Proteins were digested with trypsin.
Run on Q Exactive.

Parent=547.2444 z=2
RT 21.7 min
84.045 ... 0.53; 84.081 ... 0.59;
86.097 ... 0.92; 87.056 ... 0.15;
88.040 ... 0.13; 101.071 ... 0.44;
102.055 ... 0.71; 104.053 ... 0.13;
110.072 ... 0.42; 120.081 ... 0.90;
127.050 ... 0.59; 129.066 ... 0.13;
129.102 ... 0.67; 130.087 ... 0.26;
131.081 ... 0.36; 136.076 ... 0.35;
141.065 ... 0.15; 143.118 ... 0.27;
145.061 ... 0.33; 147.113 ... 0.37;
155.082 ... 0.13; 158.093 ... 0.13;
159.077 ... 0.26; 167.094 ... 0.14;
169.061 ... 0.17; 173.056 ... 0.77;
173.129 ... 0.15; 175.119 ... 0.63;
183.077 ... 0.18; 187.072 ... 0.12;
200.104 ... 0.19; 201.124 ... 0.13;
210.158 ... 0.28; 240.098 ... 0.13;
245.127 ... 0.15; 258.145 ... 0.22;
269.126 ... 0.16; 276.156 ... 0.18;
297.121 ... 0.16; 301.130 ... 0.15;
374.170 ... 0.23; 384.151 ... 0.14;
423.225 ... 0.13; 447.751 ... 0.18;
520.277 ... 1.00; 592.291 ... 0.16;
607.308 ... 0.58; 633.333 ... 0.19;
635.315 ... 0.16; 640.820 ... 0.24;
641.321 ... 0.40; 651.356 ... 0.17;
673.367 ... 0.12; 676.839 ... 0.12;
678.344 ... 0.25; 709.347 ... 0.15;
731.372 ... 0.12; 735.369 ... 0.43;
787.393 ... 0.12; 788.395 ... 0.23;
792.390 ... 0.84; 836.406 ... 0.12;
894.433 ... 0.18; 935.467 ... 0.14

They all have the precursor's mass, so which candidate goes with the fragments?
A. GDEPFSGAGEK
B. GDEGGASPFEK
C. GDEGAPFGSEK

B - GDEGGASPFEK. Matches (b and y ions) = 4 for A, 9 for B and 5 for C.

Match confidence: 99%
Fragment matches: 147.113 (y1); 276.156 (y2); 423.225 (y3); 520.277 (y4); 607.308 (y5); 678.344 (y6); 735.369 (y7); 792.390 (y8); 173.056 (b2); 129.102 (y1-H2O); 130.087 (y1-NH3); 258.145 (y2-H2O); 145.061 (a2); 374.170 (int PFE); 84.045 (imm E-H2O); 84.081 (imm K-NH3); 88.040 (imm D); 102.055 (imm E); 120.081 (imm F)